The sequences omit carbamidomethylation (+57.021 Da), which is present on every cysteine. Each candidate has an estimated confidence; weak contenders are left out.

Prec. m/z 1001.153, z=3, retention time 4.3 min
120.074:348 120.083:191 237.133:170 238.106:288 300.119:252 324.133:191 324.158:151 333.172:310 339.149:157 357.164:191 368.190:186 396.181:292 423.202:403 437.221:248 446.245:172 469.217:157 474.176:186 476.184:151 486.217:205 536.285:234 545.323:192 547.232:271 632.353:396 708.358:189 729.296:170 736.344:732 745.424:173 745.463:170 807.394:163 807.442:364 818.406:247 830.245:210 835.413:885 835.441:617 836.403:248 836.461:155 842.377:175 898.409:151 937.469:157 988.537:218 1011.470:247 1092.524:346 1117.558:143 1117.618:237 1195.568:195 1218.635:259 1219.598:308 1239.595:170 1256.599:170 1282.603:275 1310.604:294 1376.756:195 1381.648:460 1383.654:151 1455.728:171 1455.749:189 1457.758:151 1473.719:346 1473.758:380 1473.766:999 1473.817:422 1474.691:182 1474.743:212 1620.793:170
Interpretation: GGNAIWHVPCFAAFPSATENELSVLDAK
Reliability: 90%
Alternative assignments: none close
Molecular formula: C135H201N35O41S | Theoretical neutral mass: 3000.4440 Da | Intensity explained: 40% | Cleavages seen: 13 of 27 | Protein match: NADP-specific glutamate dehydrogenase (gdhA, Q9ZKD8) | Residues: 307-334 | Taxon: Helicobacter pylori | Precursor neutral mass: 3000.437 Da | Order not shown by the fragments: G1-H7, P9-C10, P15-A17, N20-L22, V24-L25, D26-K28
Ion assignments:
ion	m/z
b8	835.413
b7	736.344
b13	1381.648
y6	632.353
y14	1473.758
b10	1092.524
y3	333.172
b12	1310.604
b5-NH3	396.181
a12	1282.603
internal PCFAA	547.232
y11	1218.635
b8-NH3	818.406
y9	988.537
internal ENEL	486.217
y5	545.323
imm(F)	120.083
y14-H2O	1455.728
b11	1239.595
y15	1620.793
b26-H2O(2+)	1383.654
y10	1117.558

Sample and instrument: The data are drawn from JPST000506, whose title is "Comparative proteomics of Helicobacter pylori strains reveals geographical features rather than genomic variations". Experimental condition: organism: Helicobacter pylori. Protein digestion was performed with trypsin.